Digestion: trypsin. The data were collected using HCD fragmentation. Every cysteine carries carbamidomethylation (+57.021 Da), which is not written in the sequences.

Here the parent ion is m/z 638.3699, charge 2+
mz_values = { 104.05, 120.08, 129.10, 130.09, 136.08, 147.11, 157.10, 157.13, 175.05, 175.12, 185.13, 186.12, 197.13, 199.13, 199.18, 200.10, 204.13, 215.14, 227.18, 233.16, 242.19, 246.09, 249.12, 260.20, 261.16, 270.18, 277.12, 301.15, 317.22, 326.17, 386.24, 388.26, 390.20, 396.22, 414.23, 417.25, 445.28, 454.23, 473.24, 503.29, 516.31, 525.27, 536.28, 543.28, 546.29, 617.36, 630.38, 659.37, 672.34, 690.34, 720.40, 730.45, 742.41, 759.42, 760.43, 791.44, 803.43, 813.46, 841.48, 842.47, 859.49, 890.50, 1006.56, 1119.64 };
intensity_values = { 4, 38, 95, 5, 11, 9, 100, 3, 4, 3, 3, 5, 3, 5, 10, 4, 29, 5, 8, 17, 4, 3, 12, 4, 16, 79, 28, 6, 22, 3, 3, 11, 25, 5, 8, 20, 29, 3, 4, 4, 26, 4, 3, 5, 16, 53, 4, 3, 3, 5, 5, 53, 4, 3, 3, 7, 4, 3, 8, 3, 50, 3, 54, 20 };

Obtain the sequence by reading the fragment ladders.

Neutral mass 1274.725 Da (precursor m/z 638.3699, 2+).

Reading from the C-terminal end, the y series starts at water plus a proton (19.018):
y1 147.11: +128.09 = K
y2 204.13: +57.02 = G
y3 317.22: +113.09 = L/I
y4 388.26: +71.04 = A
y5 445.28: +57.02 = G
y6 516.31: +71.03 = A
y7 617.36: +101.05 = T
y8 730.45: +113.09 = L/I
y9 859.49: +129.04 = E
y10 1006.56: +147.07 = F
y11 1119.64: +113.08 = L/I
Between the last y ion and the whole peptide (MH+): 156.09 = maybe R, or G + V; order not shown

b ladder (N-terminus first), start = proton (1.007):
b ion 157.10: +156.09 = maybe R, or G + V; order not shown
b ion 270.18: +113.08 = L/I
b ion 417.25: +147.07 = F
b ion 546.29: +129.04 = E
b ion 659.37: +113.08 = L/I
b ion 760.43: +101.06 = T

That gives [gap 156.09]LFELTAGALGK; these steps do not settle the rest. Any L could be I.

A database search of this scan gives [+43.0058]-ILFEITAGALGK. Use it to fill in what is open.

156.09 = [+43.0058]-I (calculated 156.090)
Calculated mass 1274.723 Da; observed 1274.725 Da.

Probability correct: 99%
Interpreted peaks: 147.11: y1, 204.13: y2, 317.22: y3, 388.26: y4, 445.28: y5, 516.31: y6, 617.36: y7, 730.45: y8, 859.49: y9, 1006.56: y10, 1119.64: y11, 157.10: b1, 270.18: b2, 417.25: b3, 546.29: b4, 659.37: b5, 760.43: b6, 130.09: y1-NH3, 186.12: y2-H2O, 841.48: y9-H2O, 842.47: y9-NH3, 742.41: b6-H2O, 813.46: b7-H2O, 129.10: a1, 242.19: a2, 157.13: AL-CO internal, 185.13: AL internal, 197.13: IT-H2O internal, 200.10: AGA internal, 215.14: IT internal, 233.16: LF-CO internal, 249.12: FE-CO internal, 261.16: LF internal, 277.12: FE internal, 301.15: TAGA internal, 390.20: LFE internal, 503.29: LFEI internal, 120.08: F immonium